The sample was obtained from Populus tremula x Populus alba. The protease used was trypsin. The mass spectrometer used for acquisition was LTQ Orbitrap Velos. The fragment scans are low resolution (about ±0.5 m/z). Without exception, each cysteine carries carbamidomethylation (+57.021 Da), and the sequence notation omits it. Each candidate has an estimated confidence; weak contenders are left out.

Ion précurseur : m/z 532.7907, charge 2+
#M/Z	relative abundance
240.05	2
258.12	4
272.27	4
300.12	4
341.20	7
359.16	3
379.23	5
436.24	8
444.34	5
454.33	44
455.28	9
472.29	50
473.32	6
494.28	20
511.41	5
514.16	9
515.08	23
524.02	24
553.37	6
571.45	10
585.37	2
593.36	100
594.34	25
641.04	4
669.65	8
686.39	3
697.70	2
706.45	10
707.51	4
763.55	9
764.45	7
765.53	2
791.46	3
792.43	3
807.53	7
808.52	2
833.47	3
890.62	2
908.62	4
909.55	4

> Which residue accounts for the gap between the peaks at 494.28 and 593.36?
The match is valine (V): gap 99.08, residue mass 99.07.

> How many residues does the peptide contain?
10 amino acid residues.

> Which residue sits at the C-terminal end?
It is arginine (R).

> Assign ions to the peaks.
| m/z | ion |
|---|---|
| 379.23 | y3 +FGR |
| 494.28 | y4 +D |
| 593.36 | y5 +V |
| 706.45 | y6 +I |
| 807.53 | y7 +T |
| 908.62 | y8 +T |
| 258.12 | b3 +GVT |
| 359.16 | b4 +T |
| 472.29 | b5 +I |
| 571.45 | b6 +V |
| 686.39 | b7 +D |
| 833.47 | b8 +F |
| 341.20 | b4-H2O |
| 454.33 | b5-H2O |
| 553.37 | b6-H2O |
| 444.34 | a5 |
| 524.02 | p-H2O^2 |
| 455.28 | b5-H2O 13C |
| 473.32 | b5 13C |
| 594.34 | y5 13C |
| 707.51 | y6 13C |
| 808.52 | y7 13C |

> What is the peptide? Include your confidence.
GVTTIVDFGR 99%

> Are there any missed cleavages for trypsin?
No, none.

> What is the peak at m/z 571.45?
The peak at m/z 571.45 belongs to b6, i.e. the first 6 residues (GVTTIV), charge 1+.